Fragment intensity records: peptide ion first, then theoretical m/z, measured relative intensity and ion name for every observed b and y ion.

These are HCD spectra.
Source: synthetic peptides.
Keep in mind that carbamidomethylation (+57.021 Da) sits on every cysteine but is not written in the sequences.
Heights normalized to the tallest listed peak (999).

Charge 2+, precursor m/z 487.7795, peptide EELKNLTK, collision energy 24
147.113 719 y1
248.160 380 y2
259.092 559 b2
358.737 599 y6++
361.245 110 y3
372.177 80 b3
423.258 270 y7++
475.287 430 y4
603.382 539 y5
614.314 40 b5
716.466 999 y6
727.398 110 b6
828.446 310 b7
845.509 50 y7

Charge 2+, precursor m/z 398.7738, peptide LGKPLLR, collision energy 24
171.113 20 b2
175.119 30 y1
249.674 30 y4++
299.208 40 b3
313.721 130 y5++
342.232 120 y6++
401.287 20 y3
498.340 999 y4
626.435 40 y5
683.456 130 y6

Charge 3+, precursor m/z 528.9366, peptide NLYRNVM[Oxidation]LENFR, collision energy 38
175.119 422 y1
228.134 178 b2
322.187 155 y2
331.174 22 b5++
413.200 22 y6++
436.230 644 y3
565.273 710 y4
597.806 133 y9++
661.342 377 b5
678.357 999 y5
679.338 843 y10++
735.880 67 y11++
760.410 133 b6
825.392 89 y6
907.445 44 b7
1038.504 22 y8

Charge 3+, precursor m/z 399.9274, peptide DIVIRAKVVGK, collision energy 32
147.113 180 y1
204.134 519 y2
229.118 150 b2
303.203 190 y3
328.187 10 b3
379.256 40 y7++
402.271 60 y4
435.798 330 y8++
485.332 999 y9++
541.874 20 y10++
601.403 30 y6
757.504 20 y7

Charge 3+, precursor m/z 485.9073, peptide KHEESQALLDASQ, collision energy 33
147.076 999 y1
234.108 260 y2
266.161 40 b2
305.146 10 y3
306.143 30 b5++
370.172 50 b6++
395.204 40 b3
405.691 310 b7++
462.233 330 b8++
518.775 100 b9++
524.246 40 b4
533.257 30 y5
576.288 320 b10++
611.807 40 b11++
646.341 10 y6
655.323 30 b12++
739.337 50 b6
810.374 220 b7
923.458 170 b8
1036.542 20 b9
1151.569 20 b10

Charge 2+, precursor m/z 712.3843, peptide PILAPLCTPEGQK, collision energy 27
211.144 310 b2
324.228 360 b3
332.193 20 y3
395.265 350 b4
492.318 10 b5
515.255 170 y9++
550.774 60 y10++
558.288 70 y5
605.402 10 b6
607.316 20 y11++
659.336 40 y6
819.367 60 y7
866.480 10 b8
932.451 30 y8
1029.503 999 y9
1100.541 280 y10
1213.625 270 y11
1326.709 10 y12

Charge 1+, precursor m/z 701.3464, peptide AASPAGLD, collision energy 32
143.081 30 b2
230.114 60 b3
247.129 20 y2
304.150 60 y3
327.166 60 b4
375.187 50 y4
398.203 40 b5
455.225 90 b6
472.240 999 y5
559.272 210 y6
568.309 110 b7

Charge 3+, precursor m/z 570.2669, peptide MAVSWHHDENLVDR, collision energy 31
175.119 270 y1
203.085 589 b2
290.146 30 y2
302.153 80 b3
389.214 30 y3
499.239 200 y8++
502.298 30 y4
567.768 659 y9++
604.251 20 b10++
616.341 120 y5
660.808 210 y10++
704.324 799 y11++
745.384 260 y6
753.858 999 y12++
789.376 789 y13++
860.411 320 y7
997.470 529 y8
1134.529 40 y9

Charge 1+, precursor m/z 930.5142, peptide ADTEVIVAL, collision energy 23
203.139 10 y2
302.207 10 y3
415.292 70 y4
417.162 110 b4
514.360 20 y5
516.230 619 b5
629.314 999 b6
728.383 829 b7
799.420 559 b8